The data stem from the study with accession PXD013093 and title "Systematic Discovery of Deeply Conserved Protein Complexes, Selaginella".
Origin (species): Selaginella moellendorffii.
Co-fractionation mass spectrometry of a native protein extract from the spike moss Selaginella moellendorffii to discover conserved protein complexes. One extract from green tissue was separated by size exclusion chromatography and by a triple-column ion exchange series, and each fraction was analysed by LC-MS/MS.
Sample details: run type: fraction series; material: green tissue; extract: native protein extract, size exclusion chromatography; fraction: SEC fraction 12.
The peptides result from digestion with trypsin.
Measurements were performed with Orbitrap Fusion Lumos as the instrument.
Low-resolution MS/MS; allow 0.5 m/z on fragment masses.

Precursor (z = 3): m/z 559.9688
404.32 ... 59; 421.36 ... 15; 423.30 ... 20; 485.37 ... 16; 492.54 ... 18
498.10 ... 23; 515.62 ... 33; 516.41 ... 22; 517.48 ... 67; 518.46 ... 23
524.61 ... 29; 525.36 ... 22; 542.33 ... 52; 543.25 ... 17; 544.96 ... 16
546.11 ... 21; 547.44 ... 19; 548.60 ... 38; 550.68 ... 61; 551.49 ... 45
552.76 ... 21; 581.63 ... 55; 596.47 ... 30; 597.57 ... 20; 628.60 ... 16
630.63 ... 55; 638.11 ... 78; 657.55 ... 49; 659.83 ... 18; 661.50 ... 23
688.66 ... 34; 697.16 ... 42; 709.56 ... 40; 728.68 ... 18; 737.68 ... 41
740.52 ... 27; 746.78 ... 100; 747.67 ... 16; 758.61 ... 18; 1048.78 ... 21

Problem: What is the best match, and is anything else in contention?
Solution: {"SVVAQYNASQLITQR": "confident"}

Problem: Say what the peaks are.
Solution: y3 (404.32) | y7(2+) (423.30) | b5 (485.37) | y4 (517.48) | y4 13C (518.46) | b11(2+) (581.63) | y5 (630.63) | b12(2+) (638.11) | y11(2+) (661.50) | b13(2+) (688.66) | y12(2+) (697.16) | y6-18 (740.52) | y13(2+) (746.78) | y6 (758.61) | b10 (1048.78)

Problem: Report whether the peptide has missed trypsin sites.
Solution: No.

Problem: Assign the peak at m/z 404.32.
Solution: Peak at m/z 404.32, assigned y3: the last 3 residues (TQR), charge 1+.